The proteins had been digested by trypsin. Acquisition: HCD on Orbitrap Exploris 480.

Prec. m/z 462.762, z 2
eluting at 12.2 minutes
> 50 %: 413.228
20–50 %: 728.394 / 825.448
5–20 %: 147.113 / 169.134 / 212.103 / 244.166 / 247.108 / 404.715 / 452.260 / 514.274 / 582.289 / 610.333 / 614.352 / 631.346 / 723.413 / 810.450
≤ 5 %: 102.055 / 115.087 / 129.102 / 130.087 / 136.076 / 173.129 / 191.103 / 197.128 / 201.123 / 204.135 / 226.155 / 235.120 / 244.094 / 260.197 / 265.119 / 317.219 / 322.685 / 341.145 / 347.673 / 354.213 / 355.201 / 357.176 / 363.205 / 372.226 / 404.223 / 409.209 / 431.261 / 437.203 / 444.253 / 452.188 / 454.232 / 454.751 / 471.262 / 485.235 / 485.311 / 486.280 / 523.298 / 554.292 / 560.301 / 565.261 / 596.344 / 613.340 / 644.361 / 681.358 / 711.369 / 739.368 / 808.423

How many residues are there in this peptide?
The peptide has 8 residues.

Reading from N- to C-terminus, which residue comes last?
K (lysine).

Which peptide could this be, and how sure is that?
VPNELQPK [high]

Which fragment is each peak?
{"102.055": "imm E", "129.102": "y1-H2O", "130.087": "y1-NH3", "147.113": "y1", "169.134": "a2", "197.128": "b2", "212.103": "int. PN", "226.155": "y2-H2O", "244.094": "int. NE", "244.166": "y2", "341.145": "int. PNE", "354.213": "y3-H2O", "355.201": "y3-NH3", "357.176": "int. NEL", "372.226": "y3", "404.223": "y7-H2O²⁺", "404.715": "y7-NH3²⁺", "413.228": "y7²⁺", "454.232": "int. PNEL", "485.235": "int. NELQ", "485.311": "y4", "582.289": "int. PNELQ", "596.344": "y5-H2O", "614.352": "y5", "681.358": "b6", "711.369": "y6-NH3", "728.394": "y6", "808.423": "y7-NH3", "825.448": "y7"}
Likely also present: EYAENLGK (2+), giving y2 204.135, y3 317.219, y4 431.261, y5 560.301, y6 631.346